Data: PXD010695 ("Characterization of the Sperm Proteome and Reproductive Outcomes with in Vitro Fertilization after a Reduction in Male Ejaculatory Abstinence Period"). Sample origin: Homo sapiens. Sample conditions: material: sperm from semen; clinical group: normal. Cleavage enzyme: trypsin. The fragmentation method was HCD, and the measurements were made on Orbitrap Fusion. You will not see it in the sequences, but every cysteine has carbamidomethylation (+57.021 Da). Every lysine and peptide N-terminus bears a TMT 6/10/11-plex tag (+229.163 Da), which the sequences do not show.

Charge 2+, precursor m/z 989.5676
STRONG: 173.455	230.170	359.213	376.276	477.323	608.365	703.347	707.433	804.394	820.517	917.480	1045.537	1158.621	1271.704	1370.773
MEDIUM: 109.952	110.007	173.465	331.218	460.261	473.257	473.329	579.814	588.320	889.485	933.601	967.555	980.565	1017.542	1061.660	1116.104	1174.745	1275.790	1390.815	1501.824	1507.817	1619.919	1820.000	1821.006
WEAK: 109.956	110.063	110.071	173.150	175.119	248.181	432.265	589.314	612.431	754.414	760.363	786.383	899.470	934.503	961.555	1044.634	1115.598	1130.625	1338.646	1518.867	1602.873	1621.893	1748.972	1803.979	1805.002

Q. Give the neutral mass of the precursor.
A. 1977.121 Da, i.e. (m/z − 1.00728) × 2.

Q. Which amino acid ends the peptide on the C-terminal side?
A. Lysine (K)

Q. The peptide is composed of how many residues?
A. 13 residues in total.

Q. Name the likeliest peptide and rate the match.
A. ETQDTLQLLVMTK
ID confidence: very strong

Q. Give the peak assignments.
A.
b4: 703.347
b7: 1045.537
intact tag: 230.170
y3: 608.365
b8: 1158.621
b9: 1271.704
y4: 707.433
y5: 820.517
b6: 917.480
y1: 376.276
b10: 1370.773
b5: 804.394
y2: 477.323
b1: 359.213
y9: 1275.790
y7: 1061.660
prec-H2O++: 980.565
y6: 933.601
b3: 588.320
b2: 460.261
y8: 1174.745
a1: 331.218
y12: 1619.919
y10: 1390.815
b11: 1501.824
a6: 889.485
a7: 1017.542
y11: 1518.867
b5-H2O: 786.383
b6-H2O: 899.470
a2: 432.265
a8: 1130.625
b12: 1602.873
y7-NH3: 1044.634